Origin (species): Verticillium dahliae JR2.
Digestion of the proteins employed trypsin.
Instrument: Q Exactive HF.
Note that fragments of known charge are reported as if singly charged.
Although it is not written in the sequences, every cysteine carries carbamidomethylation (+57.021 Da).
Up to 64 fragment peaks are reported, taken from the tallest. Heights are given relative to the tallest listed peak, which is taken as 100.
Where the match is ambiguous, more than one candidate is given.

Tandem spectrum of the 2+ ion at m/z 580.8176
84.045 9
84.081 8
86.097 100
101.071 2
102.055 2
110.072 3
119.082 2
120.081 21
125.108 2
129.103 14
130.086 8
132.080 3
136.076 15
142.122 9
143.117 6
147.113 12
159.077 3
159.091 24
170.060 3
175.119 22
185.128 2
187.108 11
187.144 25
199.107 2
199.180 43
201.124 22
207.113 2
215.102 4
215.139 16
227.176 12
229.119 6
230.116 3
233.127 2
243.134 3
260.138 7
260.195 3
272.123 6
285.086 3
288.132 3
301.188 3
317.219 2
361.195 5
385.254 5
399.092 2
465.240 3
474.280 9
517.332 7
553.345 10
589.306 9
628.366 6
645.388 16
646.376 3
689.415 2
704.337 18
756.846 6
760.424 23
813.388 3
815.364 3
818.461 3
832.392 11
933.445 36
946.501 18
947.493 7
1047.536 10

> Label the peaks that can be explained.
[(147.113, "y1"), (260.195, "y2"), (517.332, "y5"), (645.388, "y6"), (760.424, "y7"), (946.501, "y8"), (1047.536, "y9"), (215.139, "b2"), (129.103, "y1-18"), (130.086, "y1-17"), (628.366, "y6-17"), (465.240, "y8-17^2"), (187.144, "a2"), (199.180, "internal-LL-28"), (201.124, "internal-SL"), (227.176, "internal-LL"), (260.138, "internal-TW-28"), (288.132, "internal-TW"), (84.045, "immonium Q-17"), (84.081, "immonium K-17"), (86.097, "immonium L/I"), (101.071, "immonium Q"), (159.091, "immonium W")]

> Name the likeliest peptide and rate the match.
LTWDQGSLLK
Estimated confidence: almost certain, 99%

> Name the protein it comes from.
NTF2-like protein (BJF96_g8486, A0AA45AIR0), residues 120 to 129 (shared; other genes: 1).